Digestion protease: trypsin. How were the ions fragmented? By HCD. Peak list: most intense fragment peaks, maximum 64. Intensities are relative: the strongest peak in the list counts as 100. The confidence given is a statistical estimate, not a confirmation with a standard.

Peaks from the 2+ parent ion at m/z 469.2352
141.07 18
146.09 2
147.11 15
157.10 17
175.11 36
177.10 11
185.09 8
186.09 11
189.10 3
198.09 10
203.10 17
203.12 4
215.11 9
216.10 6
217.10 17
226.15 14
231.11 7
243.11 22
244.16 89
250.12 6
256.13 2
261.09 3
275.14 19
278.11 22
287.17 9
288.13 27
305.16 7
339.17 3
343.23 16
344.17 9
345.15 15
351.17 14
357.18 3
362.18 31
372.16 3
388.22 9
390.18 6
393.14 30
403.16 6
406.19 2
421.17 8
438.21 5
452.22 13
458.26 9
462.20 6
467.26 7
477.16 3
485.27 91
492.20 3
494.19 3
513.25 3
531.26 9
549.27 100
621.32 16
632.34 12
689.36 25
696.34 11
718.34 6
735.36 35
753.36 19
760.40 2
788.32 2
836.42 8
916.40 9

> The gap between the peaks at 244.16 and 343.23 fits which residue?
The distance between the peaks is 99.07, which fits the residue mass of valine (V), 99.07.

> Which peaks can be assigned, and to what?
147.11,y1
244.16,y2
343.23,y3
458.26,y4
621.32,y5
735.36,y6
836.42,y7
203.10,b2
226.15,y2-H2O
718.34,y6-NH3
185.09,b2-H2O
462.20,b4-H2O
175.11,a2
393.14,int(NYD)
492.20,int(NYDV)

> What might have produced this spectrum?
TTNYDVPK
Match confidence: high, 99%

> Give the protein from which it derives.
Flagellar M-ring protein (B9G79_02450, A0A1Z3N4V0, Bdellovibrio bacteriovorus), residues 337 to 344.

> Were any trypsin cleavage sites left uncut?
It has none.

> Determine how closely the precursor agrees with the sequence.
Error +0.6 ppm vs. calculated m/z 469.2349.

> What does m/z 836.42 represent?
For m/z 836.42, the assignment is y7: the last 7 residues (TNYDVPK), charge 1+.